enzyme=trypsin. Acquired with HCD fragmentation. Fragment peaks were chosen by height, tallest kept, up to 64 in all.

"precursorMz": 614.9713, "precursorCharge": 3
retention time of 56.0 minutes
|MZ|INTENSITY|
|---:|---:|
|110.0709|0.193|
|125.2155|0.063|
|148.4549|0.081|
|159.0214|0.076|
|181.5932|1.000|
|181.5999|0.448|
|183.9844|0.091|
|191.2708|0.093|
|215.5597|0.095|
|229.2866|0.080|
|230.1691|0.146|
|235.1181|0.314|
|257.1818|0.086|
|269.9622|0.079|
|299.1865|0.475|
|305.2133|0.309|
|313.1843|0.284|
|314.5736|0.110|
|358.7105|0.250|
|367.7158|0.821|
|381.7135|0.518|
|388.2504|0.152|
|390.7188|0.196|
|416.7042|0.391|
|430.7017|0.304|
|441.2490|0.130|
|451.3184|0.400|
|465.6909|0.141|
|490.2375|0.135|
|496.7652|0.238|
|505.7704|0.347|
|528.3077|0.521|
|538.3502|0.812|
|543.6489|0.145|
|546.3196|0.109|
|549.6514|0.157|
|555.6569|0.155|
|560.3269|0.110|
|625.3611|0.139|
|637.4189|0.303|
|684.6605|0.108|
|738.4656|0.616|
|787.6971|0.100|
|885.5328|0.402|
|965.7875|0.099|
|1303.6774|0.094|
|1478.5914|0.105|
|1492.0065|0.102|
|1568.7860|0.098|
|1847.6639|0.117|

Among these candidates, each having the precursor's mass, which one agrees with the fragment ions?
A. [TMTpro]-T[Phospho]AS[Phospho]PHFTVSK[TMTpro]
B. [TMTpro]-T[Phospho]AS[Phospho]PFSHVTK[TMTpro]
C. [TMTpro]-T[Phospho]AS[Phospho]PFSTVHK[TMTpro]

Answer: A
b and y ions that find a matching peak: 6 for A, 2 for B and 2 for C.

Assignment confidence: confident
Marked peaks:
  110.07 Imm-H
  305.21 whole tag
  430.70 b5-H3PO4++
  451.32 y1
  538.35 y2
  560.33 y7++
  637.42 y3
  738.47 y4
  885.53 y5